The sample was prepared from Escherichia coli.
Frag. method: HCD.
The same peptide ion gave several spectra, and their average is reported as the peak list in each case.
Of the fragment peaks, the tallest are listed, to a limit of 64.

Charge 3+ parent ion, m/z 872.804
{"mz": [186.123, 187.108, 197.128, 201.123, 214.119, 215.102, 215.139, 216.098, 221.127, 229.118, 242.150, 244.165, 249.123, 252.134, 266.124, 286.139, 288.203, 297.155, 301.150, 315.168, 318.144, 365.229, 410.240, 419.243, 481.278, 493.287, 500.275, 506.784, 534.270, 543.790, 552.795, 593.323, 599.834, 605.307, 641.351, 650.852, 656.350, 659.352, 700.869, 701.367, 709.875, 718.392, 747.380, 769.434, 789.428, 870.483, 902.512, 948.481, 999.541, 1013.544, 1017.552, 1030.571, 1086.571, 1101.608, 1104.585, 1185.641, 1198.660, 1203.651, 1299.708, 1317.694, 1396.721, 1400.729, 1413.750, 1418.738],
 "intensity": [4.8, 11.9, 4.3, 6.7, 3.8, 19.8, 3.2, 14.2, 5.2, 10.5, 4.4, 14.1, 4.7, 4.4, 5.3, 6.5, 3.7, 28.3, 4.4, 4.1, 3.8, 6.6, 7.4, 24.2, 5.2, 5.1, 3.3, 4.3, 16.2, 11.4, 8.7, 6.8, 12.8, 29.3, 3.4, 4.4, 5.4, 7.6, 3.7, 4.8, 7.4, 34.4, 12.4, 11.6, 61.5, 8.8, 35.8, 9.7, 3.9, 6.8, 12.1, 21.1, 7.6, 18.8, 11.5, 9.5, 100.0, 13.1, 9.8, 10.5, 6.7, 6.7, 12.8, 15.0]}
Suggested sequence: KVHQYLTFSVNTPAQLALADMLR [99%]
Modifications: none
Matched intensity: 88%
Backbone bonds with an ion: 19 of 22
Source protein: Methionine aminotransferase (ybdL, P77806)
Position in protein: 260-282
Taxon: Escherichia coli
Fragment matches:
186.123,internal VN-CO
187.108,internal SV
197.128,internal LT-H2O
214.119,internal VN
215.139,internal LT
216.098,internal NT
221.127,internal TF-CO
242.150,internal QL
249.123,internal TF
266.124,internal HQ
288.203,y2
297.155,internal PAQ
301.150,internal SVN
315.168,internal VNT
365.229,b3
410.240,internal PAQL
419.243,y3
481.278,internal PAQLA
493.287,b4
500.275,b8-H2O 2+
506.784,y9-H2O 2+
534.270,y4
543.790,b9-H2O 2+
552.795,b9 2+
593.323,b10-H2O 2+
599.834,y11 2+
605.307,y5
641.351,y12-H2O 2+
656.350,b5
659.352,b11 2+
700.869,b12-H2O 2+
701.367,y6-NH3
709.875,b12 2+
718.392,y6
769.434,b6
789.428,y7
870.483,b7
902.512,y8
999.541,b8-H2O
1013.544,y9-NH3
1017.552,b8
1030.571,y9
1086.571,b9-H2O
1101.608,y10
1104.585,b9
1185.641,b10-H2O
1198.660,y11
1203.651,b10
1299.708,y12
1317.694,b11
1396.721,y13-NH3
1400.729,b12-H2O
1413.750,y13
1418.738,b12